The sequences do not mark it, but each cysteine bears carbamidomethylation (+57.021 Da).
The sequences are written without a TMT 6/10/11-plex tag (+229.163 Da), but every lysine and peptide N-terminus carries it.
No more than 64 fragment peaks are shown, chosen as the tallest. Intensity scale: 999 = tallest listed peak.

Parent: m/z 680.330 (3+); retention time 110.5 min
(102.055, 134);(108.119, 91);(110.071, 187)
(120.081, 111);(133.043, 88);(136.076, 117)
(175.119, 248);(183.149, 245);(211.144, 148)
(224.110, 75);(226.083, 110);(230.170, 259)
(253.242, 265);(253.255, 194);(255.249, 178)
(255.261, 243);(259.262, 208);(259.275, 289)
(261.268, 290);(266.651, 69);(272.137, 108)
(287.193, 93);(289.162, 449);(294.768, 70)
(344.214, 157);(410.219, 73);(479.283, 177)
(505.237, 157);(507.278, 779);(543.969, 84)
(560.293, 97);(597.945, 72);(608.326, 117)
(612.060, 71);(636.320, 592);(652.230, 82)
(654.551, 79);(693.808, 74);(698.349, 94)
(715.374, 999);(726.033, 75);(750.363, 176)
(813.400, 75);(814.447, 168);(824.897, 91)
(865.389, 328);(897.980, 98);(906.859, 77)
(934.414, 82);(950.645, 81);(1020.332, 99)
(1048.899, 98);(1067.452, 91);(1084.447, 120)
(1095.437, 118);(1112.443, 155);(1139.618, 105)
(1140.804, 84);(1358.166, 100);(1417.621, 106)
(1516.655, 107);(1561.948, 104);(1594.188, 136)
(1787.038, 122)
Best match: GGYENDCSIVPLTDNR
Estimated probability: 99%
Mods: only the fixed ones
Molecular formula: C82[13C]4H136N23[15N]O31S
Theoretical neutral mass: 2037.9629 Da
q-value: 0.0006
Annotation: E immonium at 102.055 | C(cam) immonium at 133.043 | Y immonium at 136.076 | y1 at 175.119 | int. PL-CO at 183.149 | int. PL at 211.144 | intact tag at 230.170 | y2-NH3 at 272.137 | b1 at 287.193 | y2 at 289.162 | b2 at 344.214 | a3 at 479.283 | y4 at 505.237 | b3 at 507.278 | a4 at 608.326 | b4 at 636.320 | y6-NH3 at 698.349 | y6 at 715.374 | b5 at 750.363 | y7 at 814.447 | b6 at 865.389 | b8 at 1112.443

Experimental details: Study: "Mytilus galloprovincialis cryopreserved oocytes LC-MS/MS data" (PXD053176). The material is from Mytilus galloprovincialis. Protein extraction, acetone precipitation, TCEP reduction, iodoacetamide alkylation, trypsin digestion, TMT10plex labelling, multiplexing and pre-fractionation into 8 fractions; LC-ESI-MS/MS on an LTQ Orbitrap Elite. Sample details: material: oocytes; multiplexed conditions: seawater control, DMSO 1.5 M, ethylene glycol 1.5 M, each cryoprotectant with flash freezing or monitored slow freezing; fraction: 2. Digestion of the proteins employed trypsin. MS/MS acquired on LTQ Orbitrap Elite.